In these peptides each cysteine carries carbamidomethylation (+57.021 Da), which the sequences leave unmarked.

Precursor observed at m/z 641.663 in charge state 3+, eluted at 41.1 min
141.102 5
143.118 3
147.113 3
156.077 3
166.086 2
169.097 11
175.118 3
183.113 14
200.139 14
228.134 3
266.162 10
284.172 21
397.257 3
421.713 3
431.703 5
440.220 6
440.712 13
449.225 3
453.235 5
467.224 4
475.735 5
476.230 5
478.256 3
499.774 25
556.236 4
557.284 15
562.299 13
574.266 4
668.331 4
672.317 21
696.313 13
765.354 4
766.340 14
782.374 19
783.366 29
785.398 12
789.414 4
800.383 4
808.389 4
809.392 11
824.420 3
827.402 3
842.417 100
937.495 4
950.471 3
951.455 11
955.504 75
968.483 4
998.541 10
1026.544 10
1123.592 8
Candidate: QVK(+114.04)ESNPALGIDCLHK
P(correct): 99%
Modifications: a diglycine remnant of ubiquitin on K3
Explained intensity: 76%
Bonds covered: 11 of 15
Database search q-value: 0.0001
Stretches of unproven order: Q1-V2, K3-N6
Fragment ions: y7+ = 842.417; y8+ = 955.504; b6-NH3+ = 783.366; y2+ = 284.172; y5+ = 672.317; b6-H2O+ = 782.374; y4+ = 557.284; a2+ = 200.139; b7-NH3++ = 440.712; y10++ = 562.299; y6+ = 785.398; b8-NH3+ = 951.455; int PA = 169.097; y2-H2O+ = 266.162; y9+ = 1026.544; y10+ = 1123.592; b7-H2O++ = 440.220; b8-NH3++ = 476.230; int PA-CO = 141.102; b8-H2O++ = 475.735; b6+ = 800.383; b8+ = 968.483; b5-H2O+ = 668.331; y8-H2O+ = 937.495; b8-H2O+ = 950.471; y3+ = 397.257; b2+ = 228.134; y8++ = 478.256; y7++ = 421.713; b7++ = 449.225; y1+ = 147.113

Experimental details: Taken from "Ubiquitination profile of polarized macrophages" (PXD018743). Sample: Mus musculus. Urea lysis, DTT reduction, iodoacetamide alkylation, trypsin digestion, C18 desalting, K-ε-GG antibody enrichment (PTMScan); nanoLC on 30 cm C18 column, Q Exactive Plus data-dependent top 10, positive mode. The sample: material: macrophages; treatment: vehicle (PBS); extract: K-ε-GG ubiquitin remnant peptide enrichment. Proteins were subjected to digestion with trypsin. Ion dissociation was performed by HCD.